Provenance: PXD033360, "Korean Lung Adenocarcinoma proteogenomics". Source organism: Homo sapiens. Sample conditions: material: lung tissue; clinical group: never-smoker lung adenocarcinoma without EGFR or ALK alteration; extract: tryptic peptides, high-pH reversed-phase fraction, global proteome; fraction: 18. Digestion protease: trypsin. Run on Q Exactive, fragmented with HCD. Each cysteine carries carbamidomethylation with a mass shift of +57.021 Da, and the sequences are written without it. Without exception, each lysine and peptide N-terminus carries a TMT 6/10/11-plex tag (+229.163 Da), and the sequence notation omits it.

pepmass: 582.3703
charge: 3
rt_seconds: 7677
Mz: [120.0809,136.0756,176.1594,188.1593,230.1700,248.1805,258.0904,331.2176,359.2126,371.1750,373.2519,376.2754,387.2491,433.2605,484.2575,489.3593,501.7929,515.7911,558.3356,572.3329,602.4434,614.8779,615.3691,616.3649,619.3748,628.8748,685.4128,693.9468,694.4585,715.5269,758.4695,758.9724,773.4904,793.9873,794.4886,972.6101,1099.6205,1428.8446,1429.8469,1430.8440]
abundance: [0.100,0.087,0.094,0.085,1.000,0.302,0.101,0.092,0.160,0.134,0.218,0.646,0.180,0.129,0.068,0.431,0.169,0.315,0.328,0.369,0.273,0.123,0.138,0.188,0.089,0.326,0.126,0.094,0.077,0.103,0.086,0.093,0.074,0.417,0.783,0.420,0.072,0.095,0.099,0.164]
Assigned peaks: 230.1700 (whole tag) | 258.0904 (int PC) | 331.2176 (a1+) | 359.2126 (b1+) | 371.1750 (int PCI) | 376.2754 (y1+) | 387.2491 (b3++) | 484.2575 (int PCII) | 489.3593 (y2+) | 515.7911 (b5++) | 572.3329 (b6++) | 602.4434 (y3+) | 628.8748 (b7++) | 685.4128 (b8++) | 693.9468 (y8++) | 715.5269 (y4+) | 773.4904 (b3+) | 972.6101 (y6+)
First choice: EGKPCIIIK - 0.99
Elemental formula: C71[13C]12H144N15[15N]3O19S
Monoisotopic mass: 1744.0889 Da
Mass error: +0.1 ppm
Explained intensity: 55%
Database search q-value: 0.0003
Protein: Sodium/potassium-transporting ATPase subunit beta-1 (ATP1B1, P05026)
Location: 171-179
Protein's organism: Homo sapiens
Neutral mass: 1744.089 Da